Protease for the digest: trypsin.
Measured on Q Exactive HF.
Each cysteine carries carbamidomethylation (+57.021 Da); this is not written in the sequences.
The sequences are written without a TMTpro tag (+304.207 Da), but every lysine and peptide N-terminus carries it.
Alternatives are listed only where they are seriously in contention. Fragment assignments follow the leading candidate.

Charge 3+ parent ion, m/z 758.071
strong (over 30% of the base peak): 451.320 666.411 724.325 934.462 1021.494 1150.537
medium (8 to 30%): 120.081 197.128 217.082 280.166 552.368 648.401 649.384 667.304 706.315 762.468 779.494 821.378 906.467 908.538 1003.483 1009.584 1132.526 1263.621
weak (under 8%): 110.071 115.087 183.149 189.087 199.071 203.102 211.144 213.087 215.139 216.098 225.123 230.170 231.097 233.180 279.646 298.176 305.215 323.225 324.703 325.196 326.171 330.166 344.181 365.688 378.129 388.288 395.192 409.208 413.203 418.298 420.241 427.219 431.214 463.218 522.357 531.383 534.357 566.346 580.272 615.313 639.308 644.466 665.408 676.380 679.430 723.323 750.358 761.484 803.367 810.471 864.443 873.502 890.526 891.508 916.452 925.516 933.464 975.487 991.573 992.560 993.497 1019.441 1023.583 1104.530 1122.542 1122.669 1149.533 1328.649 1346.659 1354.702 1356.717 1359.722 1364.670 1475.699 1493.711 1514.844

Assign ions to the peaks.
183.149 internal PL-28; 189.087 internal SE-28; 197.128 internal LT-18; 199.071 internal SE-18; 203.102 internal TE-28; 211.144 internal PL; 213.087 internal TE-18; 215.139 internal LT; 216.098 internal NT; 217.082 internal SE; 231.097 internal TE; 280.166 internal PLS-18; 298.176 internal PLS; 305.215 cleaved tag; 324.703 y3-18^2; 325.196 y3-17^2; 326.171 internal ELT-18; 330.166 internal LSE; 344.181 internal ELT; 420.241 b1; 427.219 internal PLSE; 431.214 internal SELT; 451.320 y1; 534.357 y2-18; 552.368 y2; 580.272 b2; 639.308 a3; 648.401 y3-18; 649.384 y3-17; 666.411 y3; 667.304 b3; 706.315 b4-18; 724.325 b4; 761.484 y4-18; 762.468 y4-17; 779.494 y4; 803.367 b5-18; 821.378 b5; 890.526 y5-18; 891.508 y5-17; 906.467 a6; 908.538 y5; 916.452 b6-18; 934.462 b6; 991.573 y6-18; 992.560 y6-17; 993.497 a7; 1003.483 b7-18; 1009.584 y6; 1021.494 b7; 1122.542 a8; 1122.669 y7; 1132.526 b8-18; 1150.537 b8; 1263.621 b9; 1346.659 b10-18; 1364.670 b10; 1475.699 b11-18; 1493.711 b11

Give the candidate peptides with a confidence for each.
{"DCSGPLSELTELNTK": "99%"}

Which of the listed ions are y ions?
y1, y2, y3, y4, y5, y6 and y7.

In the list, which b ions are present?
b1, b2, b3, b4, b5, b6, b7, b8, b9, b10 and b11.

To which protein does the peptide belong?
Vesicle transport protein SEC20 (Bnip1, Q8VHI8), residues 32 to 46.